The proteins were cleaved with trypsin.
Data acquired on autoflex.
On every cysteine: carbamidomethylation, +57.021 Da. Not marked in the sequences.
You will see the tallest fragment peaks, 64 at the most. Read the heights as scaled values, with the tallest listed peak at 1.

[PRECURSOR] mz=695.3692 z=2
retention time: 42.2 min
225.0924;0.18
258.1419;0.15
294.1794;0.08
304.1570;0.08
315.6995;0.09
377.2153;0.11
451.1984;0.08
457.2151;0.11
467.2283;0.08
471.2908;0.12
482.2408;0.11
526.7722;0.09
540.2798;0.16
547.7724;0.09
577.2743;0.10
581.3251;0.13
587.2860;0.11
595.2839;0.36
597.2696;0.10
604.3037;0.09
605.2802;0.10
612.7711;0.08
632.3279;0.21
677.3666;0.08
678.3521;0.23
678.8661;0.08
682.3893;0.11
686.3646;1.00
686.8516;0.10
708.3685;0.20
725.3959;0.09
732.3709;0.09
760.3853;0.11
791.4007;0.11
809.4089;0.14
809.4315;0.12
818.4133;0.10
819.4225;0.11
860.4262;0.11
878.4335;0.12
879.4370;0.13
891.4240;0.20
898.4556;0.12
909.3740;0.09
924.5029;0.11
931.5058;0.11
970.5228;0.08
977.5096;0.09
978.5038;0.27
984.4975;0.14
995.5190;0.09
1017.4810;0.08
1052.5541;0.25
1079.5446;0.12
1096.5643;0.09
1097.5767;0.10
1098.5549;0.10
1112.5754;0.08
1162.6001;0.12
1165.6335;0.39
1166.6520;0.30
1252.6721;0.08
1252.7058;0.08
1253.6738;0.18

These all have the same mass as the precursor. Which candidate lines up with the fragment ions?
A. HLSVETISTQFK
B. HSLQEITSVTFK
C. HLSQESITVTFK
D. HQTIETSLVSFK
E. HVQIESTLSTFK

B, that is, HSLQEITSVTFK. b and y ions matched: 4 for A, 12 for B, 7 for C, 3 for D and 4 for E.

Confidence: 0.99
Interpreted peaks: 294.1794 -> y2, 377.2153 -> y3-H2O, 540.2798 -> b10-NH3²⁺, 577.2743 -> b5-H2O, 581.3251 -> y5, 595.2839 -> b5, 682.3893 -> y6, 686.3646 -> p-H2O²⁺, 686.8516 -> p-NH3²⁺, 708.3685 -> b6, 791.4007 -> b7-H2O, 809.4089 -> b7, 878.4335 -> b8-H2O, 879.4370 -> b8-NH3, 924.5029 -> y8, 977.5096 -> b9-H2O, 978.5038 -> b9-NH3, 995.5190 -> b9, 1052.5541 -> y9, 1079.5446 -> b10-NH3, 1096.5643 -> b10, 1097.5767 -> b10 13C, 1165.6335 -> y10, 1252.6721 -> y11